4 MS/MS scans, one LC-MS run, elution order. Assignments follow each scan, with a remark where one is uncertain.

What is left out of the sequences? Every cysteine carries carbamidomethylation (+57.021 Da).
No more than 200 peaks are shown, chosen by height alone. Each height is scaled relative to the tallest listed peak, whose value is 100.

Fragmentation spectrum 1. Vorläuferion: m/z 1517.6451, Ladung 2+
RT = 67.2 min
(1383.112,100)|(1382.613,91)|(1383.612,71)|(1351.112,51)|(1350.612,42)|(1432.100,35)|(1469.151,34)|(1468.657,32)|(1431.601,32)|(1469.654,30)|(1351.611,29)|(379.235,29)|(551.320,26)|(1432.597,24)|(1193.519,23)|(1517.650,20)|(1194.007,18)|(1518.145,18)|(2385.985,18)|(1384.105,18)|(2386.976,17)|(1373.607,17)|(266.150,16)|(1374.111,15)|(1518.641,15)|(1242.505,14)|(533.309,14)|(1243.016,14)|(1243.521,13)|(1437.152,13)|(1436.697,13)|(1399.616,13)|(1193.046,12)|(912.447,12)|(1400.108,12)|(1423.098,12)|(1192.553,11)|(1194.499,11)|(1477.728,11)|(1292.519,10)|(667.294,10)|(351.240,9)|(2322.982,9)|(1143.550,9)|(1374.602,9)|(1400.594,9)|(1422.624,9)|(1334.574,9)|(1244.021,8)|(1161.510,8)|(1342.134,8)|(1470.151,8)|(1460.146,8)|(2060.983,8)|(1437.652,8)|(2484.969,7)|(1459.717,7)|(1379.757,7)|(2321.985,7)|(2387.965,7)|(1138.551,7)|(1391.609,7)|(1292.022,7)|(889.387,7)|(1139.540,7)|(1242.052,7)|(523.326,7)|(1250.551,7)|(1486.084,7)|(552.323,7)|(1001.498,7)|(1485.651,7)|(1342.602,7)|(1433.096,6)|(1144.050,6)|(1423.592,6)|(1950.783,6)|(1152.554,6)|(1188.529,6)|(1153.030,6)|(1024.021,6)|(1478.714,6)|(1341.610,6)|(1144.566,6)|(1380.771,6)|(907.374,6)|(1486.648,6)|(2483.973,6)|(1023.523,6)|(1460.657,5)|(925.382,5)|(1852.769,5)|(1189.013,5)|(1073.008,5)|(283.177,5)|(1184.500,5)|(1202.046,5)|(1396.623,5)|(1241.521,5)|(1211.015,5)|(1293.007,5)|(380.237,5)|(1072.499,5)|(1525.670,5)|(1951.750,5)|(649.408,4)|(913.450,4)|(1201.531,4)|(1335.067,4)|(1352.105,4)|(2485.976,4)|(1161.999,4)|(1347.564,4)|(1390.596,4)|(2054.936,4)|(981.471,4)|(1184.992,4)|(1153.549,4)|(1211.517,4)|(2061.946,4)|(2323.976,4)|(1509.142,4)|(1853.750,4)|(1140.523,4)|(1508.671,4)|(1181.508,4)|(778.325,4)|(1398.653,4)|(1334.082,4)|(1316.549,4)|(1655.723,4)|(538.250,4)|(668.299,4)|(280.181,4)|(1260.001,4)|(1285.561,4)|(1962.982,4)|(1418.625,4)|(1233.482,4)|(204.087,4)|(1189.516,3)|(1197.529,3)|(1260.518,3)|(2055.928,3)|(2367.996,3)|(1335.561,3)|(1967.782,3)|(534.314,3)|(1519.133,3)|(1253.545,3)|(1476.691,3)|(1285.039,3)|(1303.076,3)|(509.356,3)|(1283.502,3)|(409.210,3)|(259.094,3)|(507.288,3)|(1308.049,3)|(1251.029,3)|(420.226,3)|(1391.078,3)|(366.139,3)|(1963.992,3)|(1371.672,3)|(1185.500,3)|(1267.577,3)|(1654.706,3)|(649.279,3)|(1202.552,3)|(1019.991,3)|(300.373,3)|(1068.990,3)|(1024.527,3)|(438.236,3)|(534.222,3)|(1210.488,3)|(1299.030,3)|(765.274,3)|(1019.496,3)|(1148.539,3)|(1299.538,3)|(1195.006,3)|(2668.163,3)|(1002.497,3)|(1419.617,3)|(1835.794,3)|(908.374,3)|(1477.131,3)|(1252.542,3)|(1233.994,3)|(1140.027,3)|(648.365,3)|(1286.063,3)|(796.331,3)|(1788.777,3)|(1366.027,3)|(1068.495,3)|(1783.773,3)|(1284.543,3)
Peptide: TAPPALPTGYDS[Phospho]EEEEESR[Label:13C(6)]PM[Oxidation]SYDEK[Label:2H(4)], 85%; or something else, 15%
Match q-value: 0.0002; From protein: Bromodomain-containing protein 2 (BRD2, P25440)
Peak labels: 280.181: y2 | 889.387: y7 | 1138.551: y9 | 1267.577: y10 | 1396.623: y11 | 1525.670: y12 | 1654.706: y13 | 1783.773: y14 | 1950.783: y15 | 2483.973: y20 | 1242.505: y20 2+ | 1299.030: y21 2+ | 1334.574: y22 2+ | 1431.601: y24 2+ | 438.236: b5 | 551.320: b6 | 648.365: b7 | 1250.551: y10-NH3 | 1508.671: y12-NH3 | 1852.769: y15-H3PO4 | 1967.782: y16-H3PO4 | 2385.985: y20-H3PO4 | 1193.519: y20-H3PO4 2+ | 1210.488: y20-CH4SO 2+ | 1233.482: y20-H2O 2+ | 1285.561: y22-H3PO4 2+ | 1334.082: y23-H3PO4 2+ | 1382.613: y24-H3PO4 2+ | 1422.624: y24-H2O 2+ | 1423.098: y24-NH3 2+ | 420.226: b5-H2O | 533.309: b6-H2O | 523.326: a6 | 1468.657: parent-H3PO4 2+ | 1485.651: parent-CH4SO 2+ | 1509.142: parent-NH3 2+ | 1517.650: parent 2+ | 266.150: internal APP | 379.235: internal PPAL | 534.222: internal PTGYD | 380.237: internal PPAL 13C | 534.314: b6-H2O 13C | 552.323: b6 13C | 1233.994: y20-H2O 2+ 13C | 1243.016: y20 2+ 13C | 1243.521: y20 2+ 13C2 | 1244.021: y20 2+ 13C3 | 1286.063: y22-H3PO4 2+ 13C | 1299.538: y21 2+ 13C | 1335.067: y22 2+ 13C | 1335.561: y22 2+ 13C2 | 1383.112: y24-H3PO4 2+ 13C | 1383.612: y24-H3PO4 2+ 13C2 | 1384.105: y24-H3PO4 2+ 13C3 | 1423.592: y24-NH3 2+ 13C | 1432.100: y24 2+ 13C | 1432.597: y24 2+ 13C2 | 1433.096: y24 2+ 13C3 | 1469.151: parent-H3PO4 2+ 13C | 1469.654: parent-H3PO4 2+ 13C2 | 1470.151: parent-H3PO4 2+ 13C3 | 1518.145: parent 2+ 13C | 1518.641: parent 2+ 13C2 | 1519.133: parent 2+ 13C3 | 1655.723: y13 13C | 2386.976: y20-H3PO4 13C | 2387.965: y20-H3PO4 13C2 | 2484.969: y20 13C | 2485.976: y20 13C2

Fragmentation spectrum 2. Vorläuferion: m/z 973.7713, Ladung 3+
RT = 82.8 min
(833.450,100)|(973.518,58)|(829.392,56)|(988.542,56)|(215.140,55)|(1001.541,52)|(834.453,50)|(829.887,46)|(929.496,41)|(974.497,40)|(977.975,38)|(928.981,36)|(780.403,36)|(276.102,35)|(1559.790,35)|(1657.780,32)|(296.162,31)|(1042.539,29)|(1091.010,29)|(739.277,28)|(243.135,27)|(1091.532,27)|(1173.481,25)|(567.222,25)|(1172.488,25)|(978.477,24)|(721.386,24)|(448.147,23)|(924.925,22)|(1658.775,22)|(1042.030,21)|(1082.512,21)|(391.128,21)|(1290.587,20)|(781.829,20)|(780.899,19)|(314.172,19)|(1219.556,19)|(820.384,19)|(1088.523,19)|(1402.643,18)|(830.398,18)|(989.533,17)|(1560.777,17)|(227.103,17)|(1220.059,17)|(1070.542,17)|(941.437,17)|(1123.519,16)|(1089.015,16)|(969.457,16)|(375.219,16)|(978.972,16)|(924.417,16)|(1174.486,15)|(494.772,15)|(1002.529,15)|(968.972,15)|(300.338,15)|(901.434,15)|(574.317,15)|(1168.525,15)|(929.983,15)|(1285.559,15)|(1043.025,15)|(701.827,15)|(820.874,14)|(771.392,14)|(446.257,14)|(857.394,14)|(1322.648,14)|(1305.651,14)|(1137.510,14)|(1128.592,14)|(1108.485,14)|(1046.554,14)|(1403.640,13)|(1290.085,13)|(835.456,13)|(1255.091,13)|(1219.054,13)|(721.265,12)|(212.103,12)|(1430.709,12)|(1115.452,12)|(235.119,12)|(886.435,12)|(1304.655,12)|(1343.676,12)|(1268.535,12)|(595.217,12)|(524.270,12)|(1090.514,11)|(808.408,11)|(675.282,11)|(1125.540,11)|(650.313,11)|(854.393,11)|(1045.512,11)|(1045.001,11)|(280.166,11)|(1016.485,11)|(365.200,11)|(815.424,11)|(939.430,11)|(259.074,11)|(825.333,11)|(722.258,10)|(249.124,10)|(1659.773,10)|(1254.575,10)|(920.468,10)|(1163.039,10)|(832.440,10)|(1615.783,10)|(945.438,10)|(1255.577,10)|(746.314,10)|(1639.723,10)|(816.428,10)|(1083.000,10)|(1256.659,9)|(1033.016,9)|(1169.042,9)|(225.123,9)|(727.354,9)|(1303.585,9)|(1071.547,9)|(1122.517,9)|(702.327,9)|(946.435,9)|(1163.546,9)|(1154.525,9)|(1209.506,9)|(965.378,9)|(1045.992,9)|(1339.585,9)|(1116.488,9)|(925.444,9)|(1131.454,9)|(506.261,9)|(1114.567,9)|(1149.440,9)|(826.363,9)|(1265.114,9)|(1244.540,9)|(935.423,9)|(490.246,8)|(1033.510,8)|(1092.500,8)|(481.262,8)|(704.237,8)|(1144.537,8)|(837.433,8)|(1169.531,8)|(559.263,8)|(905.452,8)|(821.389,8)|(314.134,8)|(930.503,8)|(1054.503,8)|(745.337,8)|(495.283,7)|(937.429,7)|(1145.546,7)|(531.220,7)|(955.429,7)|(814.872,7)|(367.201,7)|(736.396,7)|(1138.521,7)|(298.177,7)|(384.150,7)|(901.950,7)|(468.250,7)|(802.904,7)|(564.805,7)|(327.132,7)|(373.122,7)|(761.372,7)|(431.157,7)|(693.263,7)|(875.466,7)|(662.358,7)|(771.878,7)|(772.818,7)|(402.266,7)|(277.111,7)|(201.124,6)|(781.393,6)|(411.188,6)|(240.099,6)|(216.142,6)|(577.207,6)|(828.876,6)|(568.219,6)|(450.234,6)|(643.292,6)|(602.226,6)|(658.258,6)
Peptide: EIAATCSGTEWGQSSGAAS[Phospho]PGLFQAGHR[Label:13C(6)], 99%
From protein: Protein numb homolog (NUMB, P49757)
Peak labels: 375.219: y3 | 446.257: y4 | 574.317: y5 | 721.386: y6 | 988.542: y9 | 494.772: y9 2+ | 828.876: y16 2+ | 857.394: y17 2+ | 1137.510: y22 2+ | 243.135: b2 | 314.172: b3 | 1128.592: y11-H3PO4 | 564.805: y11-H3PO4 2+ | 1256.659: y13-H3PO4 | 1639.723: y16-NH3 | 808.408: y17-H3PO4 2+ | 941.437: y18-H2O 2+ | 1016.485: y20-H3PO4 2+ | 1045.001: y21-H3PO4 2+ | 1088.523: y22-H3PO4 2+ | 1168.525: y23-H3PO4 2+ | 1219.054: y24-H3PO4 2+ | 1254.575: y25-H3PO4 2+ | 1290.085: y26-H3PO4 2+ | 225.123: b2-H2O | 296.162: b3-H2O | 367.201: b4-H2O | 468.250: b5-H2O | 215.140: a2 | 216.142: a2 13C | 1045.512: y21-H3PO4 2+ 13C | 1219.556: y24-H3PO4 2+ 13C | 1220.059: y24-H3PO4 2+ 13C2 | 1290.587: y26-H3PO4 2+ 13C

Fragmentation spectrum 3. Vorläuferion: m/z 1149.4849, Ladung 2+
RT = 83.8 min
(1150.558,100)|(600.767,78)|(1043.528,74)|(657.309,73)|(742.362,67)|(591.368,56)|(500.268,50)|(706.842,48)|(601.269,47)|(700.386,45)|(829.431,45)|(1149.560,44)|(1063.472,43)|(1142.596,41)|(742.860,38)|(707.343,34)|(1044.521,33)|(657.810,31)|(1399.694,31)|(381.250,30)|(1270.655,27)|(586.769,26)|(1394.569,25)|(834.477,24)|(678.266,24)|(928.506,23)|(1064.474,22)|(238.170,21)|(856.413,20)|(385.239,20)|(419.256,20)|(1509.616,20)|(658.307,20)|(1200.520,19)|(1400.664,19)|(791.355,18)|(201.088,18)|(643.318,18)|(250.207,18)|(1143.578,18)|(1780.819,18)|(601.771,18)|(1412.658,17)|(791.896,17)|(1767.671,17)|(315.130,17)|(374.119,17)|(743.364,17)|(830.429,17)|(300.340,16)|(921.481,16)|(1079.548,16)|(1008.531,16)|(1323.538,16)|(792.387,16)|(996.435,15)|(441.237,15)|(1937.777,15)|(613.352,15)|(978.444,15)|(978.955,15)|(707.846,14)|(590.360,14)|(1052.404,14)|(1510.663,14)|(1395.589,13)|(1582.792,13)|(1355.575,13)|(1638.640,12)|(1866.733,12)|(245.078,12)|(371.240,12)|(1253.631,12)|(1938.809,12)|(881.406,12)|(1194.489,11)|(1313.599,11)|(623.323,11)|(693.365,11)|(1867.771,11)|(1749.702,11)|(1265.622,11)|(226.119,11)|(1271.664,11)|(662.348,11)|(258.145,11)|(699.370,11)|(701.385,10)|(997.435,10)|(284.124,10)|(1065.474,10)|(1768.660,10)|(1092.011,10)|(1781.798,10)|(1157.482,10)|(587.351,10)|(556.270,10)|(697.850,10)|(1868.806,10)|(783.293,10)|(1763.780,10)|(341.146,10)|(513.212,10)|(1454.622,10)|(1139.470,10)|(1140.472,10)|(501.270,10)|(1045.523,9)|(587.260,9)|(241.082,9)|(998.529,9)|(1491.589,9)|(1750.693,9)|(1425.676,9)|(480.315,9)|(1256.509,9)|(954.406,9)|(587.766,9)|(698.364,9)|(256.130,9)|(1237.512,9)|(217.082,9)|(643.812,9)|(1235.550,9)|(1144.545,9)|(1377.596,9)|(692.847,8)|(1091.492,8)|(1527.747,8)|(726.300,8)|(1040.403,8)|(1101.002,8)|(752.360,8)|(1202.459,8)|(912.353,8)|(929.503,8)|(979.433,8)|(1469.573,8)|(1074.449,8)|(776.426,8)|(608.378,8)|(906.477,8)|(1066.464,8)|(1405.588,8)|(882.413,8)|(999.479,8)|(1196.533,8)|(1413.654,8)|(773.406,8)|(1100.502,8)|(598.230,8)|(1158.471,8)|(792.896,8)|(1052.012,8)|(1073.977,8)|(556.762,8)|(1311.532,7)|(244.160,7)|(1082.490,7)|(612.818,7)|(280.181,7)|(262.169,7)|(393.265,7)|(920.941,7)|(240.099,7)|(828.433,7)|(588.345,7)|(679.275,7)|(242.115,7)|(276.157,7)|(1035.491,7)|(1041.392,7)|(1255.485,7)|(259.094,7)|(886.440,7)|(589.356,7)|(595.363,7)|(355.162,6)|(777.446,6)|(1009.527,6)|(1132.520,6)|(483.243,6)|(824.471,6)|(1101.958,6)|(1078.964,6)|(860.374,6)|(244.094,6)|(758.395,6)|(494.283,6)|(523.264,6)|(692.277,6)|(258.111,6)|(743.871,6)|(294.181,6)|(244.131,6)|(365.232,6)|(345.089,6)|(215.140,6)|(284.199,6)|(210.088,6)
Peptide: GQESSS[Phospho]DQEQVDVESIDFSK[Label:2H(4)], 40%; or GQES[Phospho]SSDQEQVDVESIDFSK[Label:2H(4)], 35%; or GQESS[Phospho]SDQEQVDVESIDFSK[Label:2H(4)], 25%
Localization is not certain.
From protein: Chromosome alignment-maintaining phosphoprotein 1 (CHAMP1, Q96JM3)
Peak labels for the first candidate: 238.170: y2 | 385.239: y3 | 500.268: y4 | 613.352: y5 | 700.386: y6 | 829.431: y7 | 928.506: y8 | 1043.528: y9 | 1142.596: y10 | 1270.655: y11 | 1399.694: y12 | 1527.747: y13 | 315.130: b3 | 1469.573: b13 | 483.243: y4-NH3 | 1253.631: y11-NH3 | 856.413: y15-H3PO4 2+ | 1157.482: b11-H3PO4 | 1100.502: parent-H3PO4 2+ | 1140.472: parent-H2O 2+ | 501.270: y4 13C | 701.385: y6 13C | 830.429: y7 13C | 929.503: y8 13C | 1101.002: parent-H3PO4 2+ 13C | 1271.664: y11 13C

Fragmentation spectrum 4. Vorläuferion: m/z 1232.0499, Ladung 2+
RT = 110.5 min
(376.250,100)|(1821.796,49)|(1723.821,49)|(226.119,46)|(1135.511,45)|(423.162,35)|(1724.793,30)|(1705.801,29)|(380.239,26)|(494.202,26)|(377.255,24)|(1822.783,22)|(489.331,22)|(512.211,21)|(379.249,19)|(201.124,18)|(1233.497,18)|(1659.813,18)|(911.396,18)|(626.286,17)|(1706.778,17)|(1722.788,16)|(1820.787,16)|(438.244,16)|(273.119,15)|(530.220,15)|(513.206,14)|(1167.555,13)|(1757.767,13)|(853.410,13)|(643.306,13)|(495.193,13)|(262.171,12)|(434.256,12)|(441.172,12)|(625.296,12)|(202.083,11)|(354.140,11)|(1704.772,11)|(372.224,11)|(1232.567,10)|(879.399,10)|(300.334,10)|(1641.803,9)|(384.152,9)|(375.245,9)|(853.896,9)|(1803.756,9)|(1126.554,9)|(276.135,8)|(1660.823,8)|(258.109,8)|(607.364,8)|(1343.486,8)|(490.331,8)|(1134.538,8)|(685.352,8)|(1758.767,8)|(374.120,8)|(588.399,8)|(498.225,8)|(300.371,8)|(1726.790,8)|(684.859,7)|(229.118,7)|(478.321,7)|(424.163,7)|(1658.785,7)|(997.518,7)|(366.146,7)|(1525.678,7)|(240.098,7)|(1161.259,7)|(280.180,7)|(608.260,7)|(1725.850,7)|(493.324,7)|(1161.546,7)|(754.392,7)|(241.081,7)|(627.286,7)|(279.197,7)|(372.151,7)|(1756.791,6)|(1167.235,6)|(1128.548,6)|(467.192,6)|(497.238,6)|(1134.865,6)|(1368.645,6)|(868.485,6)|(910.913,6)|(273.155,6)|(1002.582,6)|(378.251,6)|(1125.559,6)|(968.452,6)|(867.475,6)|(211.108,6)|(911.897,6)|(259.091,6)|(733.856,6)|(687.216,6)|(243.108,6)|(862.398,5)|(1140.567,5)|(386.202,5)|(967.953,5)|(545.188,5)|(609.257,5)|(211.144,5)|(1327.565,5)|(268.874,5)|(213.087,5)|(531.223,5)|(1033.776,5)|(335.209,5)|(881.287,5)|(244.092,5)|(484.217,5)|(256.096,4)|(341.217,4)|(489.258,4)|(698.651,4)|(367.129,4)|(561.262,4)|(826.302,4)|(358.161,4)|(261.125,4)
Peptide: EQNSALPTSS[Phospho]QDEELM[Oxidation]EVVEK[Label:2H(4)], 40%; or EQNSALPTS[Phospho]SQDEELM[Oxidation]EVVEK[Label:2H(4)], 35%; or EQNSALPT[Phospho]SSQDEELM[Oxidation]EVVEK[Label:2H(4)], 25%
Localization is not certain.
From protein: Serine/arginine repetitive matrix protein 2 (SRRM2, Q9UQ35)
Peak labels for the first candidate: 280.180: y2 | 379.249: y3 | 478.321: y4 | 607.364: y5 | 754.392: y6 | 867.475: y7 | 1125.559: y9 | 1368.645: y11 | 1820.787: y15 | 258.109: b2 | 372.151: b3 | 530.220: b5 | 643.306: b6 | 262.171: y2-H2O | 1722.788: y15-H3PO4 | 1756.791: y15-CH4SO | 1803.756: y15-NH3 | 240.098: b2-H2O | 241.081: b2-NH3 | 354.140: b3-H2O | 441.172: b4-H2O | 512.211: b5-H2O | 625.296: b6-H2O | 626.286: b6-NH3 | 911.396: b9-NH3 | 273.119: internal NSA | 374.120: internal DEE | 386.202: internal NSAL | 531.223: b5 13C | 627.286: b6-NH3 13C | 868.485: y7 13C

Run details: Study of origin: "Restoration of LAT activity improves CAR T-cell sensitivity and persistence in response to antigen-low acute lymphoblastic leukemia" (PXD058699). Material from Homo sapiens was analysed. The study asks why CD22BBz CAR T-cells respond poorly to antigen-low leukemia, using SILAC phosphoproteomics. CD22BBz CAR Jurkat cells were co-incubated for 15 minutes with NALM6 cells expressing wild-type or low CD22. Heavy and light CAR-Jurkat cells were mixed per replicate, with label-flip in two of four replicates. Protease: trypsin. How were the spectra acquired? On Q Exactive HF-X, using HCD.